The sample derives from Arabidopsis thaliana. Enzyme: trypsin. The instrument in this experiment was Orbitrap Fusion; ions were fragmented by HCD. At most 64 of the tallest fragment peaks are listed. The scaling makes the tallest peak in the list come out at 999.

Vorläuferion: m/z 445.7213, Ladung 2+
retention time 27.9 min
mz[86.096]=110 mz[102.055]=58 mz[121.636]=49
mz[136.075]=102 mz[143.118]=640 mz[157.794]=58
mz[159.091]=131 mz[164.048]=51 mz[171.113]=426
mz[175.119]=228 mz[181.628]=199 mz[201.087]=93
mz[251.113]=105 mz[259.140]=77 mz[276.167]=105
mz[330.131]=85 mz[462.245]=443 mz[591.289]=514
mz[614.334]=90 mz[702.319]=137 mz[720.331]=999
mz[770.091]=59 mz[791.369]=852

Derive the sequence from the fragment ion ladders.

In neutral form, the 2+ precursor at m/z 445.7213 has a mass of 889.428 Da.

y ladder from the C-terminus, baseline water + proton = 19.018:
y1 175.119: +156.101 = R
y2 276.167: +101.048 = T
y3 462.245: +186.078 = W
y4 591.289: +129.044 = E
y5 720.331: +129.042 = E
y6 791.369: +71.038 = A
Subtract the last y ion from the whole peptide (MH+): 99.07 = V

Calculated mass 889.429 Da; matched peptide VAEEWTR.

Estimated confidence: 0.99
What each peak is: 102.055 E immonium, 143.118 a2, 159.091 W immonium, 171.113 b2, 175.119 y1, 201.087 internal-AE, 259.140 y2-NH3, 276.167 y2, 330.131 internal-AEE, 462.245 y3, 591.289 y4, 702.319 y5-H2O, 720.331 y5, 791.369 y6